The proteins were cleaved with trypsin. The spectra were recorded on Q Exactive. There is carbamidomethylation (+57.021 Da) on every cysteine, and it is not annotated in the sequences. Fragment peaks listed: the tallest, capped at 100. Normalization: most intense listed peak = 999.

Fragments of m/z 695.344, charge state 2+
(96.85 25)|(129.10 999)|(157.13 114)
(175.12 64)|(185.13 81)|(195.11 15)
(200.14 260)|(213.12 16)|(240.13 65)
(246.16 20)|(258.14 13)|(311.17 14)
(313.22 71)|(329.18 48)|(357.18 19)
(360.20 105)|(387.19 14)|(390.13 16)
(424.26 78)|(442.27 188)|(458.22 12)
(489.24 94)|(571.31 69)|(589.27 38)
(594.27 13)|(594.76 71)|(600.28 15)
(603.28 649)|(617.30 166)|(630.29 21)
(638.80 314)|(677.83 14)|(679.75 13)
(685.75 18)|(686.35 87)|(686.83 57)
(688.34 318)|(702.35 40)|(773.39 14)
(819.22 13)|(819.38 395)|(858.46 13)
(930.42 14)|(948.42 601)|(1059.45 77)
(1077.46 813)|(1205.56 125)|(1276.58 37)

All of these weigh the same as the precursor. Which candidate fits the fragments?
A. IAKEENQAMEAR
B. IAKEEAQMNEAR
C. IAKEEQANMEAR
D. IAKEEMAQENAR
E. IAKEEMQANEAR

Candidate D. b and y ions matched to peaks: 13 for A, 14 for B, 13 for C, 19 for D and 16 for E.

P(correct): 0.99
Fragment matches:
175.12  y1
246.16  y2
360.20  y3
489.24  y4
617.30  y5
688.34  y6
819.38  y7
948.42  y8
1077.46  y9
1205.56  y10
603.28  y10²⁺
1276.58  y11
638.80  y11²⁺
185.13  b2
313.22  b3
442.27  b4
571.31  b5
702.35  b6
773.39  b7
600.28  y5-NH3
930.42  y8-H2O
1059.45  y9-H2O
594.27  y10-H2O²⁺
594.76  y10-NH3²⁺
630.29  y11-NH3²⁺
424.26  b4-H2O
157.13  a2
686.83  parent-NH3²⁺
200.14  internal AK
240.13  internal KE-H2O
258.14  internal KE
311.17  internal AKE-H2O
329.18  internal AKE
387.19  internal KEE
390.13  internal EEM
458.22  internal AKEE